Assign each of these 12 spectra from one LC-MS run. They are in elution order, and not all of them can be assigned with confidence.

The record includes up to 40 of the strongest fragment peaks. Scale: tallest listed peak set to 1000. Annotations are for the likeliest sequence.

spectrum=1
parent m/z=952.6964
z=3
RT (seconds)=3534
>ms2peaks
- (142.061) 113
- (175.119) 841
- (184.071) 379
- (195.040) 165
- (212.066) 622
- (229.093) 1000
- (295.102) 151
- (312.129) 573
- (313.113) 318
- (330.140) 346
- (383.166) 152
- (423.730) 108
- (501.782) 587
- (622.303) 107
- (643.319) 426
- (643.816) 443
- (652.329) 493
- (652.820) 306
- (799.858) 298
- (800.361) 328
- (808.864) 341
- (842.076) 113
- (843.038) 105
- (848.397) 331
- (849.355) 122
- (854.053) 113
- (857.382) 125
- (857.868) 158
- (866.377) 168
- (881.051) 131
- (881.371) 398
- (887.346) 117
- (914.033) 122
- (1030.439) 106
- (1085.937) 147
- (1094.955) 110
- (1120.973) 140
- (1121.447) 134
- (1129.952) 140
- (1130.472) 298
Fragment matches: 175.12 (y1), 212.07 (b2-NH3), 229.09 (b2), 312.13 (b3-H2O), 313.11 (b3-NH3), 330.14 (b3), 383.17 (b4-H2O), 423.73 (y9 2+), 501.78 (y10 2+), 643.32 (y13-H2O 2+), 643.82 (y13-NH3 2+), 652.33 (y13 2+), 808.86 (y16-H3PO4 2+), 866.38 (y17-H3PO4 2+)
Proposed sequence: NNTAAET[Phospho]EDDES[Phospho]DGEDRGGGTSGVRR via the M+1 peak
Match confidence: 0.80

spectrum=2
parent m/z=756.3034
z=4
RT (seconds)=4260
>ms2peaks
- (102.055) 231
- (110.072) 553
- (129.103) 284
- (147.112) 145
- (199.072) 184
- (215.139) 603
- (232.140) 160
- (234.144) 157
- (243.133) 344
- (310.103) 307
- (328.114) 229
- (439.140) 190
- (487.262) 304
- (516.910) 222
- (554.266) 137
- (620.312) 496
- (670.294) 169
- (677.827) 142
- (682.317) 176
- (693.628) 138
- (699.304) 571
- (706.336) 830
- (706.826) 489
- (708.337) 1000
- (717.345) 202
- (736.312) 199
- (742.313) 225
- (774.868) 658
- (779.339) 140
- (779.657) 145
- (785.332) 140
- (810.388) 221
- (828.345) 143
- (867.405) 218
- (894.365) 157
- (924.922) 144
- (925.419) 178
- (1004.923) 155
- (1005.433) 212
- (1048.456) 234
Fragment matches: 102.06 (immonium E), 110.07 (immonium H), 215.14 (a2), 243.13 (b2), 487.26 (y4), 516.91 (y14 3+), 620.31 (y11 2+), 670.29 (y18 3+), 677.83 (y12 2+), 699.30 (y19 3+), 706.34 (y13 2+), 742.31 (y20 3+), 774.87 (y14 2+), 785.33 (y21 3+), 810.39 (y15 2+), 828.35 (y22 3+), 867.41 (y16 2+), 924.92 (y17 2+), 925.42 (y17 2+ iso1), 1004.92 (y18 2+), 1005.43 (y18 2+ iso1), 1048.46 (y19 2+)
Proposed sequence: IET[Phospho]DEEESC[Carbamidomethyl]DNAHGDANQPARDSQPR via the M+1 peak
Match confidence: 0.85
Lower-ranked matches: IETDEEES[Phospho]C[Carbamidomethyl]DNAHGDANQPARDSQPR via the M+1 peak, probability 0.10
Intensity explained: 61% | Cleavages seen: 14 of 25

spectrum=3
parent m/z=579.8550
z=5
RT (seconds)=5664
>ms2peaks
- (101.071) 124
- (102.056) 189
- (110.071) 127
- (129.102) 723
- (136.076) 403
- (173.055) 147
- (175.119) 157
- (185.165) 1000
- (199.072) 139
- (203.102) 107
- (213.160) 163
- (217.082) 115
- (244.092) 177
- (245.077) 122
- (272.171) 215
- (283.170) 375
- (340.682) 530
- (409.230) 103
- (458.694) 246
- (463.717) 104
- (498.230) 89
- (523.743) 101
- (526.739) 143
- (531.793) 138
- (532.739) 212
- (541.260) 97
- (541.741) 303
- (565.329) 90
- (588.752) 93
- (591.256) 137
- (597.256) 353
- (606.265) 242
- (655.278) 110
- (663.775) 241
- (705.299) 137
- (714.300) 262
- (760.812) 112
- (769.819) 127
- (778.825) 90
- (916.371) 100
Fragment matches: 101.07 (immonium Q), 102.06 (immonium E), 110.07 (immonium H), 136.08 (immonium Y), 173.06 (int N[Deamidated]G), 175.12 (y1), 185.17 (a2), 199.07 (int TD-H2O), 213.16 (b2), 217.08 (int TD), 244.09 (int N[Deamidated]GA), 245.08 (int ED), 272.17 (y2), 283.17 (y4 2+), 340.68 (y5 2+), 409.23 (y3), 463.72 (y7 2+), 498.23 (y8-H2O 2+), 541.74 (y9-H3PO4 2+), 565.33 (y4), 606.27 (y10-H3PO4 2+), 663.78 (y11-H3PO4 2+), 714.30 (y12-H3PO4 2+)
Proposed sequence: IVN[Deamidated]GAYKHEDLQTDES[Phospho]SMDDRHPR via the M+1 peak
Match confidence: 0.55
Lower-ranked matches: IVNGAYKHEDLQ[Deamidated]TDES[Phospho]SMDDRHPR via the M+1 peak, probability 0.20; IVNGAYKHEDLQTDESS[Phospho]MDDRHPR via the M+2 peak, probability 0.10

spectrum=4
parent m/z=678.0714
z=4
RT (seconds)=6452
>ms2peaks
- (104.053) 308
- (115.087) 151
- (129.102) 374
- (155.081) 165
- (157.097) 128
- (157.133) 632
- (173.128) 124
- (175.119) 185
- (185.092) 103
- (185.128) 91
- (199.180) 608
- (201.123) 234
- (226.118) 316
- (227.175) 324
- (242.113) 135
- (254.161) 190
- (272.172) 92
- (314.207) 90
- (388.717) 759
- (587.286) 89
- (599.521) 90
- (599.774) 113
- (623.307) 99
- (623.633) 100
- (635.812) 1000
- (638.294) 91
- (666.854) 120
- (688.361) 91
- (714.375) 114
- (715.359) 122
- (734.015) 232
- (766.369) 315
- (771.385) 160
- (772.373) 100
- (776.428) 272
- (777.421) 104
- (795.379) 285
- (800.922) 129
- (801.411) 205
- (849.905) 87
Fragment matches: 175.12 (y1), 199.18 (a2), 227.18 (b2), 242.11 (int SPG), 254.16 (y2-H2O), 272.17 (y2), 314.21 (b3), 587.29 (y10 2+), 599.52 (y22 4+), 599.77 (y22 4+ iso1), 635.81 (y11 2+)
Proposed sequence: IISPGSSTPSSTRS[Phospho]PPPGRDESYPR via the M+1 peak
Match confidence: 0.30
Lower-ranked matches: IISPGSST[Phospho]PSSTRSPPPGRDESYPR via the M+1 peak, probability 0.20; IISPGSS[Phospho]TPSSTRSPPPGRDESYPR via the M+1 peak, probability 0.10; IISPGS[Phospho]STPSSTRSPPPGRDESYPR via the M+1 peak, probability 0.10

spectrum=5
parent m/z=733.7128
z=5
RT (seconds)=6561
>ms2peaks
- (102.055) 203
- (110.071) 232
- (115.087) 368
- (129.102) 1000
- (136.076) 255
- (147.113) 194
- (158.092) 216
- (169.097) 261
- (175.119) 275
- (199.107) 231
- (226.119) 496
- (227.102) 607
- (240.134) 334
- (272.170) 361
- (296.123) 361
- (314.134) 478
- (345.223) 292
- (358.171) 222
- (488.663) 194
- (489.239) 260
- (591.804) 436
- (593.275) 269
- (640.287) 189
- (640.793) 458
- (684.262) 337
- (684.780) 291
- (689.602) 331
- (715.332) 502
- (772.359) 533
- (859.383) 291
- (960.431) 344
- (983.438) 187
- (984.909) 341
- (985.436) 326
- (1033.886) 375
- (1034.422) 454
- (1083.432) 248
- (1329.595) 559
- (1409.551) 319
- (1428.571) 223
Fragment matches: 102.06 (immonium E), 110.07 (immonium H), 158.09 (y1-NH3), 175.12 (y1), 296.12 (int PES-H2O), 314.13 (int PES), 358.17 (y6 2+), 488.66 (b7 2+), 489.24 (y4), 593.28 (y11 2+), 640.29 (int PESPQT), 689.60 (b17 3+), 715.33 (y6), 772.36 (y7), 859.38 (y8), 960.43 (y9), 983.44 (y18-H2O 2+), 984.91 (b17-H3PO4 2+), 1033.89 (b17 2+), 1083.43 (b18 2+)
Proposed sequence: ARRS[Phospho]S[Phospho]EEVDGQHPAQEEVPESPQTSGPEAENR via the M+1 peak
Match confidence: 0.90
Intensity explained: 44% | Cleavages seen: 10 of 31

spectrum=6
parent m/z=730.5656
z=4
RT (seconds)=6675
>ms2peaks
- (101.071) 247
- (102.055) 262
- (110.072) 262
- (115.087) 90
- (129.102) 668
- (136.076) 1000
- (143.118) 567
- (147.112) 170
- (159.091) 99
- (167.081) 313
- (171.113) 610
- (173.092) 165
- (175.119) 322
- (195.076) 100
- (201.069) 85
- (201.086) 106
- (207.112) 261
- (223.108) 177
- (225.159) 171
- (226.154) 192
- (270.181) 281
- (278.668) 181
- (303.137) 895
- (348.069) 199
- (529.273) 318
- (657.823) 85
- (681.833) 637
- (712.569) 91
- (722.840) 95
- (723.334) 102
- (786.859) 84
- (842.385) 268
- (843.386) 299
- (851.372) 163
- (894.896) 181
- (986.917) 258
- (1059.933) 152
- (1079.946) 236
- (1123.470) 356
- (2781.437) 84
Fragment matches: 101.07 (immonium Q), 102.06 (immonium E), 129.10 (y1-H2O), 136.08 (immonium Y), 143.12 (a2), 147.11 (y1), 171.11 (b2), 270.18 (b3), 529.27 (y9 2+), 657.82 (y11 2+), 786.86 (y13 2+), 842.39 (y14-H2O 2+), 851.37 (y14 2+), 894.90 (y15 2+), 986.92 (y17-H3PO4 2+), 1079.95 (y19-H3PO4 2+), 1123.47 (y20-H3PO4 2+)
Proposed sequence: GLVAAYSGES[Phospho]DSEEEQERGGPEREEK via the M+1 peak
Match confidence: 0.85
Intensity explained: 53% | Cleavages seen: 8 of 25

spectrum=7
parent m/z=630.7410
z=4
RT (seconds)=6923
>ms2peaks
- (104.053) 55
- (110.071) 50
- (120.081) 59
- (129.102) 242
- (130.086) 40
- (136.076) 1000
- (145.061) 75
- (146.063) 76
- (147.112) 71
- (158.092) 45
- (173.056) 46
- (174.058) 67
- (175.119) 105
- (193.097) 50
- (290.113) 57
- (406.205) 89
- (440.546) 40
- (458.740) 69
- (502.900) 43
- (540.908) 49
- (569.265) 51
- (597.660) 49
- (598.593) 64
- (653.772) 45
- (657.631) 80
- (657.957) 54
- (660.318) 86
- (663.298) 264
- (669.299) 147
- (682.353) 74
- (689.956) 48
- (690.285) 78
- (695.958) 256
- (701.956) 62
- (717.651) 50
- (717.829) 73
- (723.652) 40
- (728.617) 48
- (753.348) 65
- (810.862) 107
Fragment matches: -
Proposed sequence: unassigned

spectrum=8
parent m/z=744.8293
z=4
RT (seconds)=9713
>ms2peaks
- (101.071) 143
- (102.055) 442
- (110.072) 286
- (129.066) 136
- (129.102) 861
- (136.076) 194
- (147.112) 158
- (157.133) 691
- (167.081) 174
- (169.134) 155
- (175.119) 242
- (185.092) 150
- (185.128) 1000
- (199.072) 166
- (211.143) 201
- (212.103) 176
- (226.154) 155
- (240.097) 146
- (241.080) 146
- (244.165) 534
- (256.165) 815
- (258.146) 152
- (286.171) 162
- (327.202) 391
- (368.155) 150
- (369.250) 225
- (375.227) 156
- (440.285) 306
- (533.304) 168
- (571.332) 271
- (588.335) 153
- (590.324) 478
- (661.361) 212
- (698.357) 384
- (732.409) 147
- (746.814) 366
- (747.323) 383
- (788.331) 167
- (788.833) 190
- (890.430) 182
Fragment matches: 102.06 (immonium E), 129.10 (y1-H2O), 147.11 (y1), 157.13 (a2), 185.13 (b2), 226.15 (y2-H2O), 244.17 (y2), 256.17 (b3), 327.20 (int AALA), 369.25 (b4), 440.29 (b5), 588.34 (y5), 746.81 (y12 2+), 747.32 (y12 2+ iso1), 788.33 (y13-H3PO4 2+), 788.83 (y13-H3PO4 2+ iso1)
Proposed sequence: LAALALASSENSSST[Phospho]PEEC[Carbamidomethyl]EEMSEKPK via the M+1 peak
Match confidence: 0.50
Lower-ranked matches: LAALALAS[Phospho]SENSSSTPEEC[Carbamidomethyl]EEMSEKPK via the M+1 peak, probability 0.10; LAALALASS[Phospho]ENSSSTPEEC[Carbamidomethyl]EEMSEKPK via the M+1 peak, probability 0.05; LAALALASSENS[Phospho]SSTPEEC[Carbamidomethyl]EEMSEKPK via the M+1 peak, probability 0.05

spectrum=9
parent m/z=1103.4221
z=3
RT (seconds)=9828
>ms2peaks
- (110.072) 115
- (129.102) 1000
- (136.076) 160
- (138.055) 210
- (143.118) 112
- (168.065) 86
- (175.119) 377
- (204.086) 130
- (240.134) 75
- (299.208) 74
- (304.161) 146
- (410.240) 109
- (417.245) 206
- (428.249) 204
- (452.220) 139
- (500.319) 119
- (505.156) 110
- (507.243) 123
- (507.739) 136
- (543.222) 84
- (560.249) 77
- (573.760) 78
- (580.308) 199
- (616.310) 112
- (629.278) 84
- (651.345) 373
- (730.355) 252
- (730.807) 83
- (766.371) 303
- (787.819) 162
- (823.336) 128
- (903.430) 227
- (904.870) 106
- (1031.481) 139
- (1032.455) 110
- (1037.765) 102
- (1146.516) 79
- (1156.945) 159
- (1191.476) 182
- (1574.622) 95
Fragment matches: 110.07 (immonium H), 136.08 (immonium Y), 143.12 (a2), 175.12 (y1), 299.21 (b3), 304.16 (y2), 410.24 (b4-H2O), 417.25 (y3), 428.25 (b4), 452.22 (y7 2+), 507.24 (y8-H2O 2+), 507.74 (y8-NH3 2+), 573.76 (y9 2+), 580.31 (y4), 616.31 (b6), 629.28 (y10-H2O 2+), 651.35 (y5), 730.36 (b7), 766.37 (y6), 787.82 (y13-H3PO4 2+), 823.34 (y14-H3PO4 2+), 903.43 (y7), 904.87 (y15-H3PO4 2+), 1031.48 (y8), 1146.52 (y9), 1574.62 (y13-H3PO4)
Proposed sequence: GLKEGMNPS[Phospho]YDEYADS[Phospho]DEDQHDAYLER via the M+1 peak
Match confidence: 0.70
Lower-ranked matches: GLKEGMNPSY[Phospho]DEYADS[Phospho]DEDQHDAYLER via the M+1 peak, probability 0.30

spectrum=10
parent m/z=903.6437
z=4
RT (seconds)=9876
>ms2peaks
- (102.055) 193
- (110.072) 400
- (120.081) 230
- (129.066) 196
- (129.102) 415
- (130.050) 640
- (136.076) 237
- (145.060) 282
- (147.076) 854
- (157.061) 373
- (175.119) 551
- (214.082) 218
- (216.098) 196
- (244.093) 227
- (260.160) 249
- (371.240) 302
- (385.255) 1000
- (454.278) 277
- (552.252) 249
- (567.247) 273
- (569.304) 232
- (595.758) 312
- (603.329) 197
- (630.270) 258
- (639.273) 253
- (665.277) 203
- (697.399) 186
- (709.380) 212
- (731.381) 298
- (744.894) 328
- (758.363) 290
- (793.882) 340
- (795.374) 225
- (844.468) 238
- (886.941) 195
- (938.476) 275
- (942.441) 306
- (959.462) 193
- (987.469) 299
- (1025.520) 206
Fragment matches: 120.08 (immonium F), 129.07 (int AG), 136.08 (immonium Y), 145.06 (int GS), 175.12 (y1), 216.10 (int SQ), 371.24 (b3), 385.26 (y3), 454.28 (y4-H3PO4), 552.25 (y4), 567.25 (b10-H3PO4 2+), 569.30 (y5-H3PO4), 595.76 (b11-H3PO4 2+), 603.33 (b5-H3PO4), 639.27 (b12-H3PO4 2+), 697.40 (y6-H3PO4), 709.38 (y13-H3PO4 2+), 731.38 (b6-H3PO4), 744.89 (y14-H3PO4 2+), 758.36 (y13 2+), 793.88 (y14 2+), 795.37 (y6), 844.47 (y7-H3PO4), 938.48 (y19-H3PO4 2+), 942.44 (y7), 987.47 (y19 2+), 1025.52 (y21-H3PO4 2+)
Proposed sequence: LTRYS[Phospho]QGDDDGSSSSGGSSVAGSQSTLFKDS[Phospho]PLR via the M+2 peak
Match confidence: 0.80
Lower-ranked matches: LT[Phospho]RYSQGDDDGSSSSGGSSVAGSQSTLFKDS[Phospho]PLR via the M+2 peak, probability 0.15

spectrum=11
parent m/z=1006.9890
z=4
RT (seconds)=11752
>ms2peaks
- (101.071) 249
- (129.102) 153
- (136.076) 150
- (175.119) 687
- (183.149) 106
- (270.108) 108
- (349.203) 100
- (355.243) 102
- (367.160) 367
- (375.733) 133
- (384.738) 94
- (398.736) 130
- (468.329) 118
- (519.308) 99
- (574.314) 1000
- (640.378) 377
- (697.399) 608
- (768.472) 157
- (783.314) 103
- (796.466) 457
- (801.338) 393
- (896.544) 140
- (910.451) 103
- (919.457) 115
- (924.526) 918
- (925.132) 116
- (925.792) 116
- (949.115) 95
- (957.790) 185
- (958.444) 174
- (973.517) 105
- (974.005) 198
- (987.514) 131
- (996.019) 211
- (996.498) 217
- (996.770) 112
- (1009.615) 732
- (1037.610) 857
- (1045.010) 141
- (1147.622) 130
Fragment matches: 101.07 (immonium Q), 136.08 (immonium Y), 175.12 (y1), 270.11 (int PGD), 349.20 (b7 2+), 355.24 (b3), 367.16 (int PPGD), 398.74 (b8 2+), 468.33 (b4), 519.31 (b10 2+), 574.31 (y10 2+), 640.38 (b6), 697.40 (b7), 768.47 (a8), 796.47 (b8), 924.53 (b9), 996.02 (y19-H3PO4 2+), 1009.62 (a10), 1037.61 (b10), 1045.01 (y19 2+), 1147.62 (y10)
Proposed sequence: RVVLGDGVQLPPGDYSTT[Phospho]PGGTLFSTT[Phospho]PGGTRIIYDR via the M+1 peak
Match confidence: 0.20
Lower-ranked matches: RVVLGDGVQLPPGDYSTT[Phospho]PGGTLFS[Phospho]TTPGGTRIIYDR via the M+1 peak, probability 0.15; RVVLGDGVQLPPGDYS[Phospho]TTPGGTLFSTT[Phospho]PGGTRIIYDR via the M+1 peak, probability 0.10; RVVLGDGVQLPPGDYSTT[Phospho]PGGT[Phospho]LFSTTPGGTRIIYDR via the M+1 peak, probability 0.05

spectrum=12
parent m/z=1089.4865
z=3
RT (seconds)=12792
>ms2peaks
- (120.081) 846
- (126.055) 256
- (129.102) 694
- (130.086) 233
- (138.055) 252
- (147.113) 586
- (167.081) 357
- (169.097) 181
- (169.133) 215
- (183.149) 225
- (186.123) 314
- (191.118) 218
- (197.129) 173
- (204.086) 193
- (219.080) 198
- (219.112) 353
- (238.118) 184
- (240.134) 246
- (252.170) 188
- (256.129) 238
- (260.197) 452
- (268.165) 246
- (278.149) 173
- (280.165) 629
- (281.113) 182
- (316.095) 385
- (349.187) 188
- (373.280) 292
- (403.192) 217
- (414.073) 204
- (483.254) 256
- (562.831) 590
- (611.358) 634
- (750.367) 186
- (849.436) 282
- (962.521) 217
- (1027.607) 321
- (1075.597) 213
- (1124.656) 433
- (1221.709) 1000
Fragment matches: 129.10 (y1-H2O), 130.09 (y1-NH3), 147.11 (y1), 186.12 (int GK), 219.08 (a2), 260.20 (y2), 316.10 (b3-H3PO4), 373.28 (y3), 414.07 (b3), 562.83 (y10 2+), 611.36 (y11 2+), 1027.61 (y9), 1124.66 (y10), 1221.71 (y11)
Proposed sequence: DMS[Phospho]PLS[Phospho]ETEMALGKDVT[Phospho]PPPETEVVLIK
Match confidence: 0.50
Lower-ranked matches: DMS[Phospho]PLSET[Phospho]EMALGKDVT[Phospho]PPPETEVVLIK, probability 0.20; DMS[Phospho]PLS[Phospho]ET[Phospho]EMALGKDVTPPPETEVVLIK, probability 0.15

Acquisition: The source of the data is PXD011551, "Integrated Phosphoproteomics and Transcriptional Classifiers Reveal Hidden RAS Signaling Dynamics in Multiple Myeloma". The sample originates from Homo sapiens. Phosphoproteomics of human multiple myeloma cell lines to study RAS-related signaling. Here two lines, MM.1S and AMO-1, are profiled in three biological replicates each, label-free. Recorded for this sample: health: multiple myeloma; strain: AMO-1; extract: phosphopeptide enrichment (Fe3+-IMAC). The digesting enzyme was trypsin. Acquired on Q Exactive Plus with HCD.